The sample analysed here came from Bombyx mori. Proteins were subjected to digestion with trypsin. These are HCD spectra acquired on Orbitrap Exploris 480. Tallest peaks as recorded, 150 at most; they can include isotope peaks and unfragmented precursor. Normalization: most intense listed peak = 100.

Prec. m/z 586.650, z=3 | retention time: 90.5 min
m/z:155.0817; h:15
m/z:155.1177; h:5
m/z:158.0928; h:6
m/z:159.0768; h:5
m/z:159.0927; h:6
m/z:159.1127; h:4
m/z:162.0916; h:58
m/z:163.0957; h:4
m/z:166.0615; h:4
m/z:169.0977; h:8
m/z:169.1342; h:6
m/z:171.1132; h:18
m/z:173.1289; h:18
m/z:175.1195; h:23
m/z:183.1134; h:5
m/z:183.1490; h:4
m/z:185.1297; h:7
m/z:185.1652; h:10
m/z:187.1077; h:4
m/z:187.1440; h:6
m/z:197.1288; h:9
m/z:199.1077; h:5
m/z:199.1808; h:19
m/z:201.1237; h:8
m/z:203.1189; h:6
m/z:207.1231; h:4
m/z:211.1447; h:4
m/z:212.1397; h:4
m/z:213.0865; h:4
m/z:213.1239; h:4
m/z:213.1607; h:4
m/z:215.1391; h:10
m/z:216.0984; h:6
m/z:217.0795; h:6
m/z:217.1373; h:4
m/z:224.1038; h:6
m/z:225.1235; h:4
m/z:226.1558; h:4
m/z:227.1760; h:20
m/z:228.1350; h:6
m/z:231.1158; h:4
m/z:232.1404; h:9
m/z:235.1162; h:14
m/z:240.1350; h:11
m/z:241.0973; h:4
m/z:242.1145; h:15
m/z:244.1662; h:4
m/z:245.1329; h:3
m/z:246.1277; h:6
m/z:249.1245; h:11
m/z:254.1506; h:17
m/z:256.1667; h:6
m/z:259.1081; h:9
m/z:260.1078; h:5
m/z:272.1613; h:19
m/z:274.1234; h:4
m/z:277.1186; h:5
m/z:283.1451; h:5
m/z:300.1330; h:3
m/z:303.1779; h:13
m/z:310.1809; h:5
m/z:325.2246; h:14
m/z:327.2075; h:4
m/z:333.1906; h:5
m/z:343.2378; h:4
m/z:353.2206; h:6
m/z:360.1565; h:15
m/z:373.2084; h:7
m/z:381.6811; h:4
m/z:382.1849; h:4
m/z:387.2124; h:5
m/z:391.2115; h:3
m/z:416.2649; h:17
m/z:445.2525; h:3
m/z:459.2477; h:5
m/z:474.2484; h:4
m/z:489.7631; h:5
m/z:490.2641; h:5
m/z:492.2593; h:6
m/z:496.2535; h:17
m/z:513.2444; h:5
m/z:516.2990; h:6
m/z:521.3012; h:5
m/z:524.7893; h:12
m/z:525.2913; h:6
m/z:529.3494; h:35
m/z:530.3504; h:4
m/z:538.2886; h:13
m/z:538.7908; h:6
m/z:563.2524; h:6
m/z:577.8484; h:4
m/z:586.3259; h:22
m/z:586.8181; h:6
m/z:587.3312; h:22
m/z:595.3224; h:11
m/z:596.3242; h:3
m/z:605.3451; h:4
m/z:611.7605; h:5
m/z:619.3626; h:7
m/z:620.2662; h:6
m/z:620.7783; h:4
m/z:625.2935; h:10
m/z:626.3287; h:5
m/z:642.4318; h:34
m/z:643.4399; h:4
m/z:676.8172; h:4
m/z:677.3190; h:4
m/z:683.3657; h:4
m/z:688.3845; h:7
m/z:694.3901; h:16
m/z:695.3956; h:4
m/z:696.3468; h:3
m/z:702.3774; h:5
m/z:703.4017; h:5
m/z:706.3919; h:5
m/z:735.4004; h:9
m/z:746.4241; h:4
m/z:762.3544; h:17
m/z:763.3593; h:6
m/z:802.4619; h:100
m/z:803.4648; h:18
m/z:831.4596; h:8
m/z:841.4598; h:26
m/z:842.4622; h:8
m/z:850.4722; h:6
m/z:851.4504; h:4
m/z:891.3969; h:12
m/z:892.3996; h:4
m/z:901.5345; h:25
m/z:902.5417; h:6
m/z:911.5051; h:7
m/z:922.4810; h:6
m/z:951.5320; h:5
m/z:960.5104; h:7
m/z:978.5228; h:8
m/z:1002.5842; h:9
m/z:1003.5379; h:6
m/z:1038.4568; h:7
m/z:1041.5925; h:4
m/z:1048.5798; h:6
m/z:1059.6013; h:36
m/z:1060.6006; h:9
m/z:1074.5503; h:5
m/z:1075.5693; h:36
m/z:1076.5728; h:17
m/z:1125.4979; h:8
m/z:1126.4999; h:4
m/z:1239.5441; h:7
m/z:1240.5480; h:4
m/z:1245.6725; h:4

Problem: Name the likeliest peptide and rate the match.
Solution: {"PGSLSAGLPHFVVGYTR": 0.99}

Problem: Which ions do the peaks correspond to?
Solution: 155.0817 [b2]; 158.0928 [y1-NH3]; 175.1195 [y1]; 224.1038 [b3-H2O]; 242.1145 [b3]; 459.2477 [b10++]; 489.7631 [y8++]; 490.2641 [y8++ isotope]; 496.2535 [y4]; 538.2886 [y9++]; 538.7908 [y9++ isotope]; 595.3224 [y5]; 596.3242 [y5 isotope]; 694.3901 [y6]; 695.3956 [y6 isotope]; 702.3774 [y13++]; 841.4598 [y7]; 842.4622 [y7 isotope]; 960.5104 [y8-H2O]; 978.5228 [y8]; 1075.5693 [y9]; 1076.5728 [y9 isotope]; 1245.6725 [y11]